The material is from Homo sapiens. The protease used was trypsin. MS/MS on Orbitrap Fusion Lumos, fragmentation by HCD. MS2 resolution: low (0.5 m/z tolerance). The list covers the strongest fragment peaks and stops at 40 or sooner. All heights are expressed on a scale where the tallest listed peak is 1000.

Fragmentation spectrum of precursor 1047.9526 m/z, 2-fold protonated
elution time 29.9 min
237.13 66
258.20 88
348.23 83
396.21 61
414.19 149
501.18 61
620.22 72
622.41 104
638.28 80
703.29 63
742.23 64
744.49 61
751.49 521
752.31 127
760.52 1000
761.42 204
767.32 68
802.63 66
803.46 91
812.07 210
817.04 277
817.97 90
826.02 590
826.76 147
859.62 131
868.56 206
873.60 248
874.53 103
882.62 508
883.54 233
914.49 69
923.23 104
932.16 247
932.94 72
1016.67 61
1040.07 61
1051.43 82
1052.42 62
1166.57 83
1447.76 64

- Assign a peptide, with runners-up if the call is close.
  EFHSHEFHSHEDMLVVD (99%)

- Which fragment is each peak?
  760.52: b12 2+ | 826.02: b13 2+ | 751.49: b12-H2O 2+ | 882.62: b14 2+ | 817.04: b13-H2O 2+ | 873.60: b14-H2O 2+ | 932.16: b15 2+ | 414.19: b3 | 1051.43: b8 | 638.28: b5 | 620.22: b5-H2O | 914.49: b7 | 767.32: b6 | 1052.42: b8 13C | 396.21: b3-H2O | 501.18: b4

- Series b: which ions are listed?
  b3, b4, b5, b6, b7, b8, b12, b13, b14 and b15.

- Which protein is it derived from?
  Osteopontin (SPP1, P10451), residues 272 to 288.